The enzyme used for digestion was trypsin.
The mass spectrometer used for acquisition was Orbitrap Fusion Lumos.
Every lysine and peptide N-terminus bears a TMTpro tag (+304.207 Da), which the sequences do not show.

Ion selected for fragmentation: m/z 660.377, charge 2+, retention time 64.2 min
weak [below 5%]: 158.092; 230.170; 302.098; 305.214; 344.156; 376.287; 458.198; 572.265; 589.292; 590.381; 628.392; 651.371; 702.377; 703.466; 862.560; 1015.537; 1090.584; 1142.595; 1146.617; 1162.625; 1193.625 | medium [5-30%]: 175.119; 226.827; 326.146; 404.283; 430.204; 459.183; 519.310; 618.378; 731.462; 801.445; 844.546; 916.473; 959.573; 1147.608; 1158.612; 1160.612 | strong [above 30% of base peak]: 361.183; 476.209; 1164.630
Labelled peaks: 361.18 y3, 476.21 y4, 731.46 b4, 801.45 y7, 519.31 b2, 618.38 b3, 959.57 b6, 175.12 y1, 459.18 y4-17, 404.28 b1, 844.55 b5, 916.47 y8, 458.20 y4-18, 376.29 a1, 305.21 cleaved tag, 344.16 y3-17, 589.29 y5, 158.09 y1-17, 651.37 precursor-18^2+, 702.38 y6, 302.10 int. N(deam)GE, 703.47 a4, 590.38 a3, 572.27 y5-17
Proposed peptide: VDVLIN(deam)GER, probability 99%
PTMs: deamidation on N6
Share of listed intensity explained: 68%
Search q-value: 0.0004